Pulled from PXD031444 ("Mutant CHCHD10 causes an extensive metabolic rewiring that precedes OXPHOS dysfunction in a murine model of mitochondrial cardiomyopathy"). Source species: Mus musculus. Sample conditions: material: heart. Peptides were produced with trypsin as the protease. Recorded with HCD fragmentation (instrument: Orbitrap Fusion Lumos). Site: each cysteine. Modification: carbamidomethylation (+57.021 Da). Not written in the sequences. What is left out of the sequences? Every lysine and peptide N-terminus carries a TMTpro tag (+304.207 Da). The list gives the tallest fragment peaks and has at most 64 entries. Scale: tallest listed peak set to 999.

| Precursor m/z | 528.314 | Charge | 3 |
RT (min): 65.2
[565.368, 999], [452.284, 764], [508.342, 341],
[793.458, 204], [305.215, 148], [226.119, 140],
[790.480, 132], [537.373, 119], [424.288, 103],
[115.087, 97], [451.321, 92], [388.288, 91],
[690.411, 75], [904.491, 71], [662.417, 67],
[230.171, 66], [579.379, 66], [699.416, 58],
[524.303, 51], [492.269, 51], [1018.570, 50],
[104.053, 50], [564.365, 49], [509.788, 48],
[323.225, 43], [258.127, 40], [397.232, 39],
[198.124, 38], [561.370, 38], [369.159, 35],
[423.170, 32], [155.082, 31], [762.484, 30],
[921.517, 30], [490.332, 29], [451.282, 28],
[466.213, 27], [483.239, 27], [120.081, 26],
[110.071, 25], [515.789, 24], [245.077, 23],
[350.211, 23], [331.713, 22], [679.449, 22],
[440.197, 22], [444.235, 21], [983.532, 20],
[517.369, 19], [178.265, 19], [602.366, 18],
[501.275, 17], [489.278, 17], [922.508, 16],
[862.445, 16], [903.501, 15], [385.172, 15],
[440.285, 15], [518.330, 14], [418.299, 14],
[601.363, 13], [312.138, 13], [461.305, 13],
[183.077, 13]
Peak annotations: y1 at 451.321, y2 at 508.342, y3 at 579.379, y4^2 at 331.713, y5 at 793.458, y5^2 at 397.232, y7 at 1018.570, y7^2 at 509.788, b1 at 452.284, b2 at 565.368, b3 at 662.417, b4 at 790.480, b5 at 921.517, y2-H2O at 490.332, y3-H2O at 561.370, y7-NH3^2 at 501.275, b5-H2O at 903.501, b5-NH3 at 904.491, a1 at 424.288, a2 at 537.373, a4 at 762.484, internal T(-18.01)A at 155.082, internal PQ-CO at 198.124, internal PQ at 226.119, internal PQMT(-18.01) at 440.197, immonium M at 104.053, immonium F at 120.081, tag ion at 305.215
Best candidate: FIPQMT(-18.01)AGK (highly likely)
Modifications: dehydration on T6 | Chemical formula: C61[13C]14H121N13[15N]4O17S | Bonds covered: 8 of 8 | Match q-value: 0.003 | Source protein: Long-chain specific acyl-CoA dehydrogenase, mitochondrial (Acadl, P51174) | Species: Mus musculus | Residues the ladder does not order: none